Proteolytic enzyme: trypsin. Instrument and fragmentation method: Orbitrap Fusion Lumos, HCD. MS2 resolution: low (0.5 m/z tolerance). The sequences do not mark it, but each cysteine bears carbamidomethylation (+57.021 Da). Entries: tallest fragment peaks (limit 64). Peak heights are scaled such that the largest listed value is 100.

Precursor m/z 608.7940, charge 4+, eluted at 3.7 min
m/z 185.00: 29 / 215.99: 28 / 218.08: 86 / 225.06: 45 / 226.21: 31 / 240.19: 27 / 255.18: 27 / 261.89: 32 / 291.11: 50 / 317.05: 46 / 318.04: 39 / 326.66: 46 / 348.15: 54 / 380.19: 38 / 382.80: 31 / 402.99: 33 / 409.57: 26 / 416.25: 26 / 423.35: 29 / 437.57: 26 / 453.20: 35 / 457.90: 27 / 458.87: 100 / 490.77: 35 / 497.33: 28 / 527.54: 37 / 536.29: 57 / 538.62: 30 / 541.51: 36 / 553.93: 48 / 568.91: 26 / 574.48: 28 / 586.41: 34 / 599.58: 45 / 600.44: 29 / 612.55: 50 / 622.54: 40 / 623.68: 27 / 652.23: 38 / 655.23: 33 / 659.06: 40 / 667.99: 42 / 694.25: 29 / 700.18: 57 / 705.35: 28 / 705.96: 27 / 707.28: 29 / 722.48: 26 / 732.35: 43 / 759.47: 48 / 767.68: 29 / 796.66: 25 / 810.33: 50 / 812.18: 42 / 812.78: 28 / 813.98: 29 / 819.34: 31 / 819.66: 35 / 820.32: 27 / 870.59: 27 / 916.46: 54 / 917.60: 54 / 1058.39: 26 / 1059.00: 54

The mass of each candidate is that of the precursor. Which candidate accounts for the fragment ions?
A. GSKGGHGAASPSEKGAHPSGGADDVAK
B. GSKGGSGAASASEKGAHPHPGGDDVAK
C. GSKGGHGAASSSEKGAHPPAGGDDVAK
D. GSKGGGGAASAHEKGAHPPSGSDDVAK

GSKGGHGAASPSEKGAHPSGGADDVAK, option A.

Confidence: 99%
Fragment matches:
218.08 → y2
255.18 → b3-H2O
291.11 → b7++
317.05 → y3
326.66 → b8++
458.87 → y10++
538.62 → b18+++
652.23 → b8
655.23 → y14++ or b15++
705.35 → b9-H2O
705.96 → b24+++
732.35 → y8
810.33 → b10
812.18 → y17++
819.34 → y9
870.59 → b20-H2O++
916.46 → y10
1058.39 → b24++